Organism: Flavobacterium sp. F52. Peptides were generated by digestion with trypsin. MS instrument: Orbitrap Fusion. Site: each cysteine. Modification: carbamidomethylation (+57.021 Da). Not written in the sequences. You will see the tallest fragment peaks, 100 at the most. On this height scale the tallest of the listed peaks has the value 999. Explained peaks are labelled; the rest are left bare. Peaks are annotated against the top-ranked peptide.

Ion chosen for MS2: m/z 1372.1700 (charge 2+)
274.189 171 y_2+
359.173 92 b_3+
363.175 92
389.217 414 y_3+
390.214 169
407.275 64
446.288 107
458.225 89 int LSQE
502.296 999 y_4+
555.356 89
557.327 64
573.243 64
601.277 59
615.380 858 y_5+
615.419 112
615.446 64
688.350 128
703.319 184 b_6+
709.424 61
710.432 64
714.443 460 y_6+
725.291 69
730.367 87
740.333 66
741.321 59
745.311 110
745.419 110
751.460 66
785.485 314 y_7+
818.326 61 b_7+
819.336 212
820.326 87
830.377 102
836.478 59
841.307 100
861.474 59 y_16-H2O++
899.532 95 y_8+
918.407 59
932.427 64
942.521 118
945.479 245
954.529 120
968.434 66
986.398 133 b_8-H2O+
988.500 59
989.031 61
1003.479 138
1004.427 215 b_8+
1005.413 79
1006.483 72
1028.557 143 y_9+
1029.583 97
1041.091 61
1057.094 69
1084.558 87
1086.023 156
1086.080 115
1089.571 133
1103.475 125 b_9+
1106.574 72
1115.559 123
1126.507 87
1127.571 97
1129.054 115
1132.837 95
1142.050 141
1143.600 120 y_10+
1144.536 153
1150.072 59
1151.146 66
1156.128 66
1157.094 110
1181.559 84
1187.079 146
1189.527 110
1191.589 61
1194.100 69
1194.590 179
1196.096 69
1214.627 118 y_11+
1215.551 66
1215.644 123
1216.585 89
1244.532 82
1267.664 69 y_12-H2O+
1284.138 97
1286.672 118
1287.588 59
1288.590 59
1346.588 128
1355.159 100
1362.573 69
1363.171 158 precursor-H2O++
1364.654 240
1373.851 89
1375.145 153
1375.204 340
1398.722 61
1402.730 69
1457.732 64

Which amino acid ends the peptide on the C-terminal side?
Arginine, symbol R.

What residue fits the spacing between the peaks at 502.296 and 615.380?
The residue matching the gap of 113.084 is leucine or isoleucine (L/I), residue mass 113.084.

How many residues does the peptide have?
It has 24 residues.

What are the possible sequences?
MNLSQEDWVNQLAADENAVILDVR
Confidence in the match: high